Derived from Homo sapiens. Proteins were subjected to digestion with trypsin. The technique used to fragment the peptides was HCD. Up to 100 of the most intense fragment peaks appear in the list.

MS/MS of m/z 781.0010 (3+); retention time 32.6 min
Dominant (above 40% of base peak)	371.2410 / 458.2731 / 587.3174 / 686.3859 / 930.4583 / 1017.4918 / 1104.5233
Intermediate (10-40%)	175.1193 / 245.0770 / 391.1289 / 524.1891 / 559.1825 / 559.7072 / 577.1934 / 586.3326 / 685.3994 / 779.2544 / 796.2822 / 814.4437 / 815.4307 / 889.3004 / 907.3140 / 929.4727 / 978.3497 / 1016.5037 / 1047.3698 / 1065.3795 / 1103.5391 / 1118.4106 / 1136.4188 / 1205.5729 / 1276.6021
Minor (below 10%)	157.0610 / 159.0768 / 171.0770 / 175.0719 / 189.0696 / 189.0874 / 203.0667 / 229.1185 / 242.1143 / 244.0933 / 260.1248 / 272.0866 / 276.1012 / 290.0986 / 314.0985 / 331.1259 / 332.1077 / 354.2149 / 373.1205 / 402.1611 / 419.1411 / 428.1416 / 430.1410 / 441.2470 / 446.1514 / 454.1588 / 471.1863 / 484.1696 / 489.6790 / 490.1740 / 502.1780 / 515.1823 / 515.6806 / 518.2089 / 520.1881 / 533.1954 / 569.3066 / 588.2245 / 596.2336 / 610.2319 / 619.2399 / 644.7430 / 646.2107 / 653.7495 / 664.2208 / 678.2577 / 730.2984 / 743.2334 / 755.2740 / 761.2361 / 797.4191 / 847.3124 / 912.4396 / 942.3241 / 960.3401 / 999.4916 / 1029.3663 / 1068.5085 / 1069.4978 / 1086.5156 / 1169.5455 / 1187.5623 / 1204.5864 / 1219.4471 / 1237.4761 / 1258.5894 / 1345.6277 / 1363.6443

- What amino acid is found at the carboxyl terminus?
  Arginine, symbol R.

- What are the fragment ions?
  int. SS-H2O 157.0610
int. AS 159.0768
int. TS-H2O 171.0770
int. SS 175.0719
y1 175.1193
b2 189.0696
int. TS 189.0874
int. SD 203.0667
int. EV 229.1185
int. SAT-H2O 242.1143
int. DQ 244.0933
int. DE 245.0770
int. SAT 260.1248
int. SSD-H2O 272.0866
b3 276.1012
int. SSD 290.0986
int. ESD-H2O 314.0985
int. SDQ 331.1259
int. ESD 332.1077
y3-NH3 354.2149
y3 371.2410
b4-H2O 373.1205
b4 391.1289
int. SDQA 402.1611
int. SSDE 419.1411
b5-H2O 430.1410
y4-NH3 441.2470
y4 458.2731
b6-H2O 559.1825
y5-H2O 569.3066
b6 577.1934
y5 587.3174
b7-H2O 646.2107
b7 664.2208
y6 686.3859
b8-H2O 761.2361
b8 779.2544
y7-H2O 797.4191
y7 815.4307
b9-H2O 889.3004
b9 907.3140
y8-H2O 912.4396
y8 930.4583
b10-H2O 960.3401
b10 978.3497
y9 1017.4918
b11-H2O 1047.3698
b11 1065.3795
y10-H2O 1086.5156
y10 1104.5233
b12-H2O 1118.4106
b12 1136.4188
y11-H2O 1187.5623
y11 1205.5729
b13-H2O 1219.4471
b13 1237.4761
y12-H2O 1258.5894
y12 1276.6021
y13-H2O 1345.6277
y13 1363.6443

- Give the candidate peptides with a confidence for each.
    MGSDGESDQASATSSDEVQ[+0.9840]SPVR: 0.99

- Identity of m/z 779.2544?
  The signal at m/z 779.2544 is annotated b8: the first 8 residues (MGSDGESD), charge 1+.